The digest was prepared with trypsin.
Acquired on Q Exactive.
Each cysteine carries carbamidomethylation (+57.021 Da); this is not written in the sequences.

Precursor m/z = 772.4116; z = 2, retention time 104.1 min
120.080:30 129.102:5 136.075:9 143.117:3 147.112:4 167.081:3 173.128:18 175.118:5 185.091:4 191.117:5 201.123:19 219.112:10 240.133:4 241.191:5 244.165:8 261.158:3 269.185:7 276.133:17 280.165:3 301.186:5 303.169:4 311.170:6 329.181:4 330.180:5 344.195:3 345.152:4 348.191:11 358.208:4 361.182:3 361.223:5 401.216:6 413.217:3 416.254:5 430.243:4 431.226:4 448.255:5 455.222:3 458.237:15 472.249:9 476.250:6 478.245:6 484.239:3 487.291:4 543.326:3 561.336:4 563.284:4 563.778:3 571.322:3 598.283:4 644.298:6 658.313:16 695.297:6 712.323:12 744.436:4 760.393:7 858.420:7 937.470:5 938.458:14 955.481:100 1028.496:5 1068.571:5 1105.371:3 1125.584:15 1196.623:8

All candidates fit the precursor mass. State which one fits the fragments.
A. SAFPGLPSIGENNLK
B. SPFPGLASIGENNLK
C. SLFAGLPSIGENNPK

C (SLFAGLPSIGENNPK). Compare the matched b and y ions: 2 for A, 2 for B and 13 for C.

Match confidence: 0.99
Peak assignments: 120.080 -> imm. F; 129.102 -> y1-H2O; 147.112 -> y1; 167.081 -> internal PS-H2O; 173.128 -> a2; 185.091 -> internal PS; 191.117 -> internal FA-CO; 201.123 -> b2; 219.112 -> internal FA; 244.165 -> y2; 261.158 -> internal LF; 276.133 -> internal FAG; 330.180 -> b3-H2O; 348.191 -> b3; 358.208 -> y3; 401.216 -> b4-H2O; 448.255 -> a5; 455.222 -> y4-NH3; 458.237 -> b5-H2O; 472.249 -> y4; 476.250 -> b5; 478.245 -> y9²⁺; 484.239 -> internal PSIGE; 571.322 -> b6-H2O; 598.283 -> internal PSIGEN; 658.313 -> y6; 937.470 -> y9-H2O; 938.458 -> y9-NH3; 955.481 -> y9; 1068.571 -> y10; 1125.584 -> y11; 1196.623 -> y12